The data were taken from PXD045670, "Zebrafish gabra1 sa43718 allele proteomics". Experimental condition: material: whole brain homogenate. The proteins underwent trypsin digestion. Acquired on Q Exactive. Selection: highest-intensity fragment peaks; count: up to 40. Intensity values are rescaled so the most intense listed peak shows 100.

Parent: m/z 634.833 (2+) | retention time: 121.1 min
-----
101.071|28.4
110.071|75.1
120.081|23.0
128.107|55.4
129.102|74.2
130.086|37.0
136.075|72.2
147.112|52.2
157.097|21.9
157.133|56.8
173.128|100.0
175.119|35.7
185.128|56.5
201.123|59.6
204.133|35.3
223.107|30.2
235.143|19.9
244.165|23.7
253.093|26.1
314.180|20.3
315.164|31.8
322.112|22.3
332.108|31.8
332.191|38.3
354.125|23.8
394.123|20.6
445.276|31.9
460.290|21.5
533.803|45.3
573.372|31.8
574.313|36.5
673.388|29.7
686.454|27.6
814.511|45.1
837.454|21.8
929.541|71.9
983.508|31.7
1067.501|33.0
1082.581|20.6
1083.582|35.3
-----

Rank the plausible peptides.
SDHDQIIATLR
Reliability: firm, 99%

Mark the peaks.
y1: 175.119
y4: 460.290
y5: 573.372
y6: 686.454
y7: 814.511
y8: 929.541
y9++: 533.803
b3-H2O: 322.112
immonium Q: 101.071
immonium H: 110.071

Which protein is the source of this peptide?
Si:ch211-243g18.2 (si:ch211-243g18.2, F6P9S6), residues 182 to 192.